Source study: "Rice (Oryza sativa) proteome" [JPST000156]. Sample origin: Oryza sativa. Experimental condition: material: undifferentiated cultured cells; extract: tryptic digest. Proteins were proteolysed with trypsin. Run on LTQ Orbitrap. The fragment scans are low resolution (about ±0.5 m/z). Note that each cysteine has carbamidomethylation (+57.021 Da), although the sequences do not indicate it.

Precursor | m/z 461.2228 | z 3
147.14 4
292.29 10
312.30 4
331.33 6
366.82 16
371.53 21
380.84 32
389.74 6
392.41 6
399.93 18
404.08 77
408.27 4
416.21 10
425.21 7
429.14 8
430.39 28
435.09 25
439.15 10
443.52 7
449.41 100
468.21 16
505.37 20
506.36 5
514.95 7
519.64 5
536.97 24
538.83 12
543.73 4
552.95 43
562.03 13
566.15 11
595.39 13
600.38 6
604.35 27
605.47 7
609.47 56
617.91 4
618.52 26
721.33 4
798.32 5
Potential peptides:
* GDHHHGHVGGMLK: 99%
Modified residues: none; Precursor mass error: -0.3 ppm; Share of listed intensity explained: 61%; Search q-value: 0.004; From protein: HAP3 subunit of HAP complex (OsHAP3E, Q6ZFM9); Neutral mass: 1380.647 Da; Residues whose order the peaks leave open: G1-D2, G9-M11
Peak identities:
mz,ion
147.14,y1+
371.53,y7++
380.84,b7-H2O++
389.74,b7++
399.93,y8++
404.08,y11+++
429.14,b4-H2O+
430.39,b8-H2O++ or y4-H2O+
439.15,b8++
505.37,y5+
506.36,y5+ isotope
536.97,y10++
552.95,b11-H2O++
562.03,b11++
566.15,b5-H2O+
604.35,y6+
609.47,b12-H2O++
618.52,b12++
798.32,y8+